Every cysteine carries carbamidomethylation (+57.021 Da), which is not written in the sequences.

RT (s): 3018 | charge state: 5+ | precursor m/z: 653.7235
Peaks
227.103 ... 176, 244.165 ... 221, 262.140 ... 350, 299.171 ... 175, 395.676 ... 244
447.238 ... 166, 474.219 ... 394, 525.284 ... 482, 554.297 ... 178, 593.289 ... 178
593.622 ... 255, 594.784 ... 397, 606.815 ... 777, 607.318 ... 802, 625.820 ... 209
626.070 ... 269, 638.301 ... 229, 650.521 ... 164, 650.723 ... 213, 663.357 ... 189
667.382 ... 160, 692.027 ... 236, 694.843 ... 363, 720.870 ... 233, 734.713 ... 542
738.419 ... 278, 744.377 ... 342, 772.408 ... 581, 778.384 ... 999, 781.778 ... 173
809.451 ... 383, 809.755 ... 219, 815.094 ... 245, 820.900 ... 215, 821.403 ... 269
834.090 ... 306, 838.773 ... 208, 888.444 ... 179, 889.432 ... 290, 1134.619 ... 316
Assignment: RSRHLGADGVYLDDLTDMDPEVAALYFPK
Est. probability: 0.90
Mods: none
Molecular formula: C145H222N38O46S
Precursor error: -3.4 ppm
Bonds covered: 12 of 28
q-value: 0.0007
Order not fixed by the main ion series: R1-D8, G9-V10, L15-D19, P20-V22, Y26-F27, P28-K29
Fragment assignments: 244.17 [y2], 447.24 [b8++], 525.28 [b10++], 554.30 [y4], 606.82 [b11++], 607.32 [b11++ 13C], 663.36 [b12++], 667.38 [y5], 720.87 [b13++], 738.42 [y6], 778.38 [b14++], 809.45 [y7], 1134.62 [y10]

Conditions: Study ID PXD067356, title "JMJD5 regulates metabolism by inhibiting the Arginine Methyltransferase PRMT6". Organisms in this study: Homo sapiens and Mus musculus. The study asks how the dioxygenase JMJD5 acts on its targets and identifies arginine hydroxylation of ISY1, which then inhibits PRMT6. These runs analyse ISY1 in the presence of wild-type or catalytically dead JMJD5, in triplicate, presumably to detect the JMJD5-dependent hydroxylation. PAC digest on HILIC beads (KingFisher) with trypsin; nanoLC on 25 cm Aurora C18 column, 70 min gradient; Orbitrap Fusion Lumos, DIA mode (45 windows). Sample details: genotype: JMJD5 wild type. Cleavage enzyme: trypsin. Data were collected with HCD fragmentation on Orbitrap Fusion Lumos.